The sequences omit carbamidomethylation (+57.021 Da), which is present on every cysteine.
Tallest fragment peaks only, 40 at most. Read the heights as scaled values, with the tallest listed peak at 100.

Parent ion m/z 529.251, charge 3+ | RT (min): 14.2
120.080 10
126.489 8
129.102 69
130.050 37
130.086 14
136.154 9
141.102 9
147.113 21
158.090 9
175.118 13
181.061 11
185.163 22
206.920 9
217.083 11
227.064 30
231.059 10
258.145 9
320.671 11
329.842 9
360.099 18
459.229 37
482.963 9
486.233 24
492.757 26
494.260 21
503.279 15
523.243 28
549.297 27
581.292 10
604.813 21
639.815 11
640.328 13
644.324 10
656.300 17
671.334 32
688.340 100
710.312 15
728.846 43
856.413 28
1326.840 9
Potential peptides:
#1 (+42.01)-SDDEIKSEHVQEK 99%
PTMs: acetylation on the N-terminus | Chemical formula: C65H104N18O28 | Matched intensity: 57% | Backbone bonds with an ion: 9 of 12 | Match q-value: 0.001 | Taxon: Caenorhabditis elegans | Stretches of unproven order: S7-E8, V10-E12
Peak labels:
- y1, 147.113
- y4, 503.279
- y5++, 320.671
- y7, 856.413
- y8++, 492.757
- y9++, 549.297
- y11++, 671.334
- y12++, 728.846
- y12+++, 486.233
- b1, 130.050
- b3, 360.099
- y1-H2O, 129.102
- y1-NH3, 130.086
- y2-H2O, 258.145
- y10-H2O++, 604.813
- b2-H2O, 227.064
- a2, 217.083
- precursor-H2O+++, 523.243
- int DD, 231.059

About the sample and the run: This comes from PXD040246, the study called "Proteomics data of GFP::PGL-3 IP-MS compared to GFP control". The biological material was derived from Caenorhabditis elegans. Sample details: material: embryos; treatment: heat stress (26 °C); extract: GFP-Trap immunoprecipitation. The sample was digested using trypsin. Note that the data were acquired on Orbitrap Exploris 480 with HCD fragmentation.